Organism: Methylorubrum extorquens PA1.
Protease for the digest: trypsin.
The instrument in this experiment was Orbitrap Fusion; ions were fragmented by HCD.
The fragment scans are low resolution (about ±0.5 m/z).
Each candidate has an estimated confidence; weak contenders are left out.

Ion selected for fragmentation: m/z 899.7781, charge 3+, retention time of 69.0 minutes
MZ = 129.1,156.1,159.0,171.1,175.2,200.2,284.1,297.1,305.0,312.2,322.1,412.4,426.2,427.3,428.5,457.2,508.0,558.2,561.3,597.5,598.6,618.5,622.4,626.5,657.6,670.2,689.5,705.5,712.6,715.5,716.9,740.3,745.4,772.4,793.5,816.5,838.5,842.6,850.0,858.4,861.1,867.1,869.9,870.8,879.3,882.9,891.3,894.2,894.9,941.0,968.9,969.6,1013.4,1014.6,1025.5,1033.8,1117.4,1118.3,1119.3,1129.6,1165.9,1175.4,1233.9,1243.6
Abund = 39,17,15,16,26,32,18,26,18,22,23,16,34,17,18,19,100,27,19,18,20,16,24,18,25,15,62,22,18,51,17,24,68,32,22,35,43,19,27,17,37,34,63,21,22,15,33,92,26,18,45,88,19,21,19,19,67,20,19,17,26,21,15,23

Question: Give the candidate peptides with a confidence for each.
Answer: WYDPAKGFGFVSVNDGGKDVFVHR [confident]

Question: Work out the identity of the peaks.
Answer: 175.2 y1, 312.2 y2, 322.1 a2, 508.0 y9(2+), 558.2 y4, 622.4 y11(2+), 657.6 y5, 689.5 y19(3+), 715.5 y13(2+), 745.4 y21(3+), 772.4 y6, 838.5 y15(2+), 842.6 b15(2+), 867.1 y16(2+), 894.2 parent-18(3+), 968.9 y18(2+), 1014.6 y9, 1117.4 y21(2+), 1129.6 y10, 1243.6 y11

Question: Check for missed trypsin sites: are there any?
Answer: 2, C-terminal to K6 and K18.